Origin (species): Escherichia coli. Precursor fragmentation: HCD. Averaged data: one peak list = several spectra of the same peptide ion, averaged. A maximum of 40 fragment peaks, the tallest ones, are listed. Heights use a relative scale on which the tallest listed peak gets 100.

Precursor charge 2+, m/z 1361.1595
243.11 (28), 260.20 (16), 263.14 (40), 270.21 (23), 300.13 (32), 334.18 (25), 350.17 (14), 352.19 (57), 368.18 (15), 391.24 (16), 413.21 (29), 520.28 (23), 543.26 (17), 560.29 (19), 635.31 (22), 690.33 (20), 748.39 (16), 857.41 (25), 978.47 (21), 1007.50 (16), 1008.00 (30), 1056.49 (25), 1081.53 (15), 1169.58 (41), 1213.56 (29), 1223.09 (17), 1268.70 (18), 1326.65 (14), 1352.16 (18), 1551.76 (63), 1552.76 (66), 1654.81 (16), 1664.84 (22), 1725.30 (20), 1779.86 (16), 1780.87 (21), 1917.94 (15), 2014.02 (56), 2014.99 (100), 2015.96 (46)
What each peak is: y2 +LK at 260.20 | y3 +M at 391.24 | y4 +E at 520.28 | y5 +D at 635.31 | y6 +I at 748.39 | y8 +TE at 978.47 | y13 at 1551.76 | y14 +L at 1664.84 | y15 +D at 1779.86 | y17 2+ +PH at 1007.50 | b5-H2O at 543.26 | b6-H2O at 690.33 | precursor-H2O 2+ at 1352.16 | int PHDLP at 560.29 | y17 2+ M+1 at 1008.00 | y13 M+1 at 1552.76 | y15 M+1 at 1780.87
Sequence: N(deam)QGLFFPHDLPEFSLTEIDEMLK
P(correct): 90%
Lower-ranked matches: none in contention
Cleavages seen: 10 of 22
From protein: Threonine synthase (thrC, P00934)
Residues: 26-48
Residues whose order the peaks leave open: N1-F6, P7-H8, P11-L15, T16-E17, L22-K23